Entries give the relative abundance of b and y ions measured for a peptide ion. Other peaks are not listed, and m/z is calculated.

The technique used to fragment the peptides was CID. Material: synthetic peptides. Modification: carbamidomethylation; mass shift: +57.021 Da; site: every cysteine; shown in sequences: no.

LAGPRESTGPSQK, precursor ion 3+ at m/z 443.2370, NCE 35
147.113; 1% y1 / 185.128; 7% b2 / 230.132; 1% y4++ / 242.150; 1% b3 / 248.156; 1% b5++ / 258.642; 1% y5++ /
275.171; 1% y2 / 309.166; 1% y6++ / 312.677; 1% b6++ / 352.682; 1% y7++ / 356.193; 1% b7++ / 362.203; 1% y3 /
406.717; 1% b8++ / 417.204; 1% y8++ / 435.227; 1% b9++ / 459.256; 2% y4 / 483.754; 1% b10++ / 495.254; 1% y9++ /
495.304; 1% b5 / 516.278; 3% y5 / 527.270; 1% b11++ / 543.781; 4% y10++ / 572.291; 100% y11++ / 591.299; 1% b12++ /
607.810; 33% y12++ / 617.325; 1% y6 / 624.346; 1% b6 / 704.357; 1% y7 / 711.378; 1% b7 / 812.426; 1% b8 /
833.400; 1% y8 / 869.448; 1% b9

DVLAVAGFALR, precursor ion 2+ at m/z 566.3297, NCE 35
175.119; 12% y1 / 215.103; 11% b2 / 282.169; 1% y5++ / 288.203; 30% y2 / 328.187; 22% b3 / 359.240; 22% y3 /
367.221; 1% y7++ / 399.224; 44% b4 / 402.740; 1% y8++ / 459.282; 33% y9++ / 498.292; 75% b5 / 506.309; 29% y4 /
508.816; 6% y10++ / 563.330; 3% y5 / 569.329; 1% b6 / 626.351; 23% b7 / 634.367; 100% y6 / 733.436; 56% y7 /
773.419; 17% b8 / 804.473; 32% y8 / 844.456; 32% b9 / 917.557; 17% y9 / 957.540; 20% b10 / 1016.625; 1% y10

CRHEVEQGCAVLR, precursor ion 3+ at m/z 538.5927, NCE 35
159.073; 1% b2++ / 175.119; 10% y1 / 194.139; 1% y3++ / 227.603; 6% b3++ / 288.203; 19% y2 / 292.124; 25% b4++ /
309.673; 5% y5++ / 317.139; 7% b2 / 338.184; 3% y6++ / 341.658; 53% b5++ / 387.271; 23% y3 / 402.213; 8% y7++ /
406.179; 71% b6++ / 454.198; 19% b3 / 458.309; 41% y4 / 466.735; 9% y8++ / 470.209; 100% b7++ / 498.719; 47% b8++ /
516.269; 14% y9++ / 578.735; 11% b9++ / 583.241; 22% b4 / 614.253; 14% b10++ / 618.339; 32% y5 / 649.320; 10% y11++ /
663.788; 15% b11++ / 675.361; 93% y6 / 682.309; 30% b5 / 720.330; 12% b12++ / 727.370; 17% y12++ / 803.419; 38% y7 /
811.352; 21% b6 / 932.462; 26% y8 / 939.410; 5% b7 / 996.432; 2% b8 / 1031.530; 2% y9 / 1160.573; 1% y10 /
1326.568; 1% b11

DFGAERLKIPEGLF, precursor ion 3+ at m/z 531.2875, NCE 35
166.086; 24% y1 / 263.103; 15% b2 / 279.170; 2% y2 / 320.124; 2% b3 / 336.192; 1% y3 / 338.656; 1% b6++ /
391.161; 2% b4 / 395.198; 1% b7++ / 402.237; 1% y7++ / 458.779; 1% y8++ / 459.246; 3% b8++ / 465.234; 1% y4 /
515.788; 4% b9++ / 520.204; 1% b5 / 536.829; 1% y9++ / 562.287; 3% y5 / 564.314; 1% b10++ / 601.351; 9% y10++ /
628.835; 4% b11++ / 636.869; 3% y11++ / 657.346; 24% b12++ / 665.380; 100% y12++ / 675.371; 4% y6 / 676.305; 3% b6 /
738.914; 1% y13++ / 789.389; 5% b7 / 803.466; 1% y7 / 916.550; 1% y8 / 917.484; 1% b8 / 1030.568; 1% b9 /
1201.694; 1% y10

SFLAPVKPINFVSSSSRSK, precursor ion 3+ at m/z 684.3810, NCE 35
234.145; 3% y2 / 235.108; 29% b2 / 239.143; 1% y4++ / 282.659; 3% y5++ / 326.175; 11% y6++ / 348.192; 40% b3 /
369.691; 13% y7++ / 372.226; 5% b7++ / 390.246; 8% y3 / 419.225; 36% y8++ / 419.229; 36% b4 / 420.753; 6% b8++ /
477.278; 10% y4 / 477.295; 10% b9++ / 492.759; 9% y9++ / 534.316; 10% b10++ / 549.781; 31% y10++ / 564.310; 23% y5 /
606.323; 53% y11++ / 607.850; 26% b11++ / 615.350; 11% b6 / 651.342; 56% y6 / 654.849; 41% y12++ / 657.384; 41% b12++ /
718.896; 23% y13++ / 738.374; 100% y7 / 743.445; 16% b7 / 768.431; 22% y14++ / 831.448; 32% b16++ / 837.442; 26% y8 /
840.498; 38% b8 / 909.018; 97% y17++ / 909.499; 97% b17++ / 953.015; 45% b18++ / 953.582; 47% b9 / 982.552; 13% y18++ /
984.511; 10% y9 / 1067.625; 14% b10 / 1211.638; 9% y11 / 1214.693; 6% b11 / 1308.691; 11% y12 / 1313.762; 5% b12 /
1574.858; 1% b15 / 1632.907; 2% y15

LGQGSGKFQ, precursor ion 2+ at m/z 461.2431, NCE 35
147.076; 6% y1 / 171.113; 7% b2 / 240.134; 1% y4++ / 283.650; 2% y5++ / 294.145; 15% y2 / 299.171; 24% b3 /
312.161; 1% y6++ / 314.674; 1% b7++ / 356.193; 11% b4 / 376.190; 69% y7++ / 388.208; 3% b8++ / 404.701; 11% y8++ /
422.240; 5% y3 / 443.225; 30% b5 / 479.261; 34% y4 / 500.246; 1% b6 / 566.293; 28% y5 / 623.315; 100% y6 /
628.341; 12% b7 / 751.373; 3% y7 / 775.410; 19% b8 / 808.395; 14% y8

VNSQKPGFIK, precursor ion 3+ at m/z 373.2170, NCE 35
147.113; 2% y1 / 204.136; 1% y3++ / 214.119; 13% b2 / 260.197; 1% y2 / 279.156; 1% b5++ / 281.173; 9% y5++ /
301.151; 2% b3 / 327.682; 1% b6++ / 345.221; 3% y6++ / 356.193; 3% b7++ / 407.265; 1% y3 / 409.250; 4% y7++ /
429.209; 2% b4 / 452.766; 100% y8++ / 464.287; 2% y4 / 486.269; 2% b9++ / 509.788; 58% y9++ / 557.304; 1% b5 /
561.340; 8% y5 / 654.357; 1% b6 / 689.434; 1% y6 / 711.378; 1% b7 / 817.493; 1% y7 / 858.447; 1% b8

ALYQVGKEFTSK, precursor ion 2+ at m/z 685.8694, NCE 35
185.128; 1% b2 / 234.145; 5% y2 / 335.193; 6% y3 / 348.192; 6% b3 / 370.203; 1% y6++ / 380.721; 1% b7++ /
398.714; 1% y7++ / 445.243; 1% b8++ / 448.248; 3% y8++ / 476.250; 10% b4 / 482.261; 17% y4 / 512.277; 9% y9++ /
569.301; 1% b10++ / 575.319; 13% b5 / 593.809; 99% y10++ / 611.304; 14% y5 / 632.340; 5% b6 / 650.351; 14% y11++ /
739.398; 9% y6 / 760.435; 3% b7 / 796.420; 100% y7 / 889.478; 13% b8 / 895.488; 58% y8 / 1023.547; 16% y9 /
1036.546; 7% b9 / 1137.594; 7% b10 / 1186.610; 13% y10 / 1224.626; 4% b11 / 1299.694; 1% y11

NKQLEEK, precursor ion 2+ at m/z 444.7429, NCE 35
147.113; 12% y1 / 243.145; 21% b2 / 276.155; 69% y2 / 307.169; 1% b5++ / 371.204; 18% b3 / 387.721; 46% y6++ /
405.198; 23% y3 / 484.288; 11% b4 / 518.282; 35% y4 / 613.330; 62% b5 / 646.341; 100% y5 / 742.373; 16% b6 /
774.436; 4% y6

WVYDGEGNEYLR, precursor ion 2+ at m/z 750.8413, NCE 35
286.155; 18% b2 / 288.203; 4% y2 / 376.190; 1% y6++ / 449.218; 7% b3 / 451.266; 11% y3 / 469.222; 1% y8++ /
564.245; 12% b4 / 580.309; 6% y4 / 608.267; 21% y10++ / 621.267; 2% b5 / 657.802; 2% y11++ / 694.352; 5% y5 /
751.373; 1% y6 / 807.331; 1% b7 / 880.416; 8% y7 / 921.374; 1% b8 / 937.437; 27% y8 / 1050.416; 3% b9 /
1052.464; 31% y9 / 1213.480; 2% b10 / 1215.528; 100% y10 / 1314.596; 2% y11 / 1326.564; 4% b11

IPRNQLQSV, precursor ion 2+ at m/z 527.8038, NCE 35
205.118; 39% y2 / 211.144; 2% b2 / 305.177; 5% b5++ / 333.177; 15% y3 / 361.719; 6% b6++ / 367.245; 7% b3 /
425.748; 78% b7++ / 446.261; 17% y4 / 469.264; 55% b8++ / 471.262; 68% y8++ / 481.288; 5% b4 / 574.320; 1% y5 /
609.347; 33% b5 / 688.362; 3% y6 / 722.431; 74% b6 / 844.464; 9% y7 / 850.489; 100% b7 / 937.521; 4% b8 /
941.516; 11% y8

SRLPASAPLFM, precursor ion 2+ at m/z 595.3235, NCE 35
244.140; 2% b2 / 263.161; 5% b5++ / 297.127; 30% y2 / 306.677; 1% b6++ / 342.195; 1% b7++ / 357.224; 3% b3 /
390.722; 8% b8++ / 410.211; 12% y3 / 447.264; 42% b9++ / 454.277; 1% b4 / 507.264; 100% y4 / 520.798; 100% b10++ /
525.314; 10% b5 / 551.807; 13% y10++ / 578.301; 52% y5 / 612.346; 11% b6 / 665.333; 5% y6 / 683.383; 84% b7 /
736.370; 2% y7 / 780.436; 1% b8 / 833.423; 5% y8 / 893.520; 32% b9 / 946.507; 3% y9 / 1040.589; 10% b10

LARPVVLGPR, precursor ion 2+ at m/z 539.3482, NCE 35
175.119; 2% y1 / 185.128; 2% b2 / 269.179; 1% b5++ / 271.176; 1% y5++ / 272.172; 1% y2 / 318.713; 1% b6++ /
320.711; 1% y6++ / 329.193; 4% y3 / 341.230; 22% b3 / 369.237; 4% y7++ / 375.255; 1% b7++ / 403.766; 1% b8++ /
442.277; 5% y4 / 447.288; 5% y8++ / 452.292; 1% b9++ / 482.806; 3% y9++ / 541.346; 1% y5 / 636.419; 12% b6 /
640.414; 2% y6 / 737.467; 100% y7 / 749.503; 24% b7 / 806.525; 17% b8 / 893.568; 1% y8 / 903.577; 5% b9 /
964.605; 1% y9

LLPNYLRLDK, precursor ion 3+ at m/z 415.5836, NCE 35
147.113; 1% y1 / 188.116; 1% y3++ / 227.175; 100% b2 / 262.140; 1% y2 / 266.166; 4% y4++ / 324.228; 1% b3 /
375.224; 1% y3 / 404.240; 1% y6++ / 435.763; 1% b7++ / 461.261; 1% y7++ / 492.305; 1% b8++ / 531.325; 5% y4 /
566.330; 17% y9++ / 601.334; 1% b5 / 644.409; 1% y5 / 714.419; 1% b6 / 807.472; 1% y6 / 870.520; 1% b7 /
921.515; 1% y7 / 983.604; 1% b8